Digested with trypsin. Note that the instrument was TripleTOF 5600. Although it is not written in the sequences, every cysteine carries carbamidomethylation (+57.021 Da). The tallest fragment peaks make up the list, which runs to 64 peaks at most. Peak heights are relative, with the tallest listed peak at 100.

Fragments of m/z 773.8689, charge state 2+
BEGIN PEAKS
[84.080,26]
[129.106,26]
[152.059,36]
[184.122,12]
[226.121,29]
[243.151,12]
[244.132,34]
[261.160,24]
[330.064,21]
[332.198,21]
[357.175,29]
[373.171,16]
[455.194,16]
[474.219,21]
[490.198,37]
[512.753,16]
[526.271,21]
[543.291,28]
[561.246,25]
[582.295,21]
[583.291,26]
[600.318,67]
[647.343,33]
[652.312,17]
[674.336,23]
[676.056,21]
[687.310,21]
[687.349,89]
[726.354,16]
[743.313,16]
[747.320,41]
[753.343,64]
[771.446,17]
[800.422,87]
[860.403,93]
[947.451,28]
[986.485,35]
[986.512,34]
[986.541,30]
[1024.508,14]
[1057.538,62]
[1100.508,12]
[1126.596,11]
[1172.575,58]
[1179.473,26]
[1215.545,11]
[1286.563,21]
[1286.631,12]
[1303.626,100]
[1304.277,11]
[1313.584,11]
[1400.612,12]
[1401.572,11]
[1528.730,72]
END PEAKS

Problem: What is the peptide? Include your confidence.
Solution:
* DKMDAWLSGPNANK | 99%

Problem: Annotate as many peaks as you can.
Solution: 261.160: y2, 332.198: y3, 543.291: y5, 600.318: y6, 687.349: y7, 800.422: y8, 986.512: y9, 1057.538: y10, 1172.575: y11, 1303.626: y12, 652.312: y12^2, 244.132: b2, 490.198: b4, 561.246: b5, 747.320: b6, 860.403: b7, 947.451: b8, 474.219: b8^2, 1215.545: b11, 1286.563: b12, 1400.612: b13, 526.271: y5-NH3, 583.291: y6-NH3, 226.121: b2-H2O, 84.080: K-NH3 immonium

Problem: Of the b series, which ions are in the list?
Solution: b2, b4, b5, b6, b7, b8, b11, b12 and b13.

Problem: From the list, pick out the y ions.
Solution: y2, y3, y5, y6, y7, y8, y9, y10, y11 and y12.